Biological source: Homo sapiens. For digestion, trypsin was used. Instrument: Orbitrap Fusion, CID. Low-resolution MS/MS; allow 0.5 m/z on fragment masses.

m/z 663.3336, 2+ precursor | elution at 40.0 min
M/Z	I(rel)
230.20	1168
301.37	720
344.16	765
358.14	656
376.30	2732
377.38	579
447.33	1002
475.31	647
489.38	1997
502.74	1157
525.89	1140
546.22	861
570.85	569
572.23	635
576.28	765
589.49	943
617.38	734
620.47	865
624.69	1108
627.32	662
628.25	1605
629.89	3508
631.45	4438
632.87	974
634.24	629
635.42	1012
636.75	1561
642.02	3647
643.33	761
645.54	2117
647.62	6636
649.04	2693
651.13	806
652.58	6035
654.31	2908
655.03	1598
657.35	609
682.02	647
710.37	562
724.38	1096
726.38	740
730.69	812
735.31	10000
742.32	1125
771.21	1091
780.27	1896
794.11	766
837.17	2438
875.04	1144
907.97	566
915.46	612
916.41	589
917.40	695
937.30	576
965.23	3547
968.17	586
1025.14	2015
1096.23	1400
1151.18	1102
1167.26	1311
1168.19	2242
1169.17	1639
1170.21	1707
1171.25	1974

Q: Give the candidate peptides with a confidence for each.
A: (tmt)-AGMYQGQWR, firm

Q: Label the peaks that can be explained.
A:
546.22: y4
968.17: y7
1025.14: y8
358.14: b2
780.27: b5
965.23: b7
344.16: y2-NH3
634.24: b4-H2O
937.30: a7
837.17: y6 or b6
654.31: precursor-H2O^2+

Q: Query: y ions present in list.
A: y4, y7 and y8.

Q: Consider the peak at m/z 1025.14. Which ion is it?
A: m/z 1025.14 is assigned as y8, that is, the last 8 residues (GMYQGQWR), charge 1+.

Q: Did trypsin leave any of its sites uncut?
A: None present.